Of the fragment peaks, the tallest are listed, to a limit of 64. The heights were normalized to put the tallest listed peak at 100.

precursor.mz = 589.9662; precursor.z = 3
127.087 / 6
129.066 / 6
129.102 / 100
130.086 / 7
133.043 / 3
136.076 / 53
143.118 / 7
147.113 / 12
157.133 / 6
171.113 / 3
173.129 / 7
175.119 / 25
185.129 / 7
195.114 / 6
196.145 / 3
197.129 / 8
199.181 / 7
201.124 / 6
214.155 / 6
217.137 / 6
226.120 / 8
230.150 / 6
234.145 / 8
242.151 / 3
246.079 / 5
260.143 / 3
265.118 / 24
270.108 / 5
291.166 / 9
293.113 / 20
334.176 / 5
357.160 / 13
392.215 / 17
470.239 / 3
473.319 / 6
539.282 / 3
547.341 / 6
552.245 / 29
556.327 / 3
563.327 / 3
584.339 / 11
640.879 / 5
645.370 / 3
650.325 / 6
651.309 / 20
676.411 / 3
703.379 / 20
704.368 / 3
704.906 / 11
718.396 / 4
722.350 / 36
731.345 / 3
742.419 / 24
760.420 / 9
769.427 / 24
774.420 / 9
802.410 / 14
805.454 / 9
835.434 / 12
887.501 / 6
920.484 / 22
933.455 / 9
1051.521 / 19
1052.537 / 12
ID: VKFSPDGAMLAVC[Carbamidomethyl]TGSK
Posterior probability: 0.99
Alternative assignments: none found
Modifications: carbamidomethylation on C13 | Formula: C76H126N20O24S2 | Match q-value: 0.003 | Protein: Actin-interacting protein 1 (DPMN_067176, A0A9D4BL51) | Residues: 492-508 | Organism: Dreissena polymorpha | Residues the ladder does not order: V1-A8
Labelled peaks: 129.102: y1-H2O; 130.086: y1-NH3; 133.043: Imm-C(cam); 147.113: y1; 234.145: y2; 270.108: internal-PDG; 291.166: y3; 392.215: y4; 552.245: y5; 651.309: y6; 722.350: y7; 774.420: a8; 802.410: b8; 835.434: y8; 933.455: b9

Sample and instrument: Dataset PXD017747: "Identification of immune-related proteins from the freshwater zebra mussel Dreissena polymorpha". Source species: Dreissena polymorpha. Enzyme: trypsin. MS used: Q Exactive HF.